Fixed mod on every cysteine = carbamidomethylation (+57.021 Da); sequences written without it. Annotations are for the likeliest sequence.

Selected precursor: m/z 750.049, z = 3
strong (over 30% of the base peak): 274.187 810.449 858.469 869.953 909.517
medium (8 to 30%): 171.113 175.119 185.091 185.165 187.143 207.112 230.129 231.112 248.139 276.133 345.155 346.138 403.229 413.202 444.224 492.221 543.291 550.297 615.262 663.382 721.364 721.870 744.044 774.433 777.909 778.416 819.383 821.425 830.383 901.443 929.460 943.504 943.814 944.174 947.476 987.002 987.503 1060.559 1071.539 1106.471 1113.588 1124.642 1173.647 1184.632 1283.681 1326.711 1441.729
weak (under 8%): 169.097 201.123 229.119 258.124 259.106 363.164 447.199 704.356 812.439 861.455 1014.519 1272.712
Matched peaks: y1 +R (175.119) | y2 +V (274.187) | y3 +E (403.229) | y4 +F (550.297) | y5 +L (663.382) | y6 +F (810.449) | y7 +V (909.517) | y9 +SK (1124.642) | y11 +SD (1326.711) | y12 +D (1441.729) | y12++ (721.364) | y13++ +I (777.909) | y14++ +S (821.425) | y15++ +P (869.953) | y17++ +SF (987.002) | b2 +QF (276.133) | b3 +S (363.164) | b2-H2O (258.124) | b2-NH3 (259.106) | b3-H2O (345.155) | b3-NH3 (346.138) | b4-H2O (492.221) | b10-H2O (1106.471) | a2 (248.139) | prec-H2O+++ (744.044) | PS internal (185.091) | SI internal (201.123) | ID internal (229.119) | PSID internal (413.202) | PSIDSD internal (615.262) | y12++ isotope (721.870) | y13++ isotope (778.416) | y17++ isotope (987.503)
Best hit: QFSFPSIDSDSKVFLFEVR (99%)
Modifications: none
Molecular formula: C105H154N24O31
Calculated mass: 2247.1212 Da
Intensity explained: 59%
Backbone bonds with an ion: 15 of 18
Protein: G domain-containing protein (100119416, A0A7M7G4G5)
Location: 280-298
Species: Nasonia vitripennis

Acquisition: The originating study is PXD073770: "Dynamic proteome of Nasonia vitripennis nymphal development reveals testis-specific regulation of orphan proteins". This sample is of Nasonia vitripennis origin. Digestion: trypsin. The experiment used Q Exactive HF as its mass spectrometer.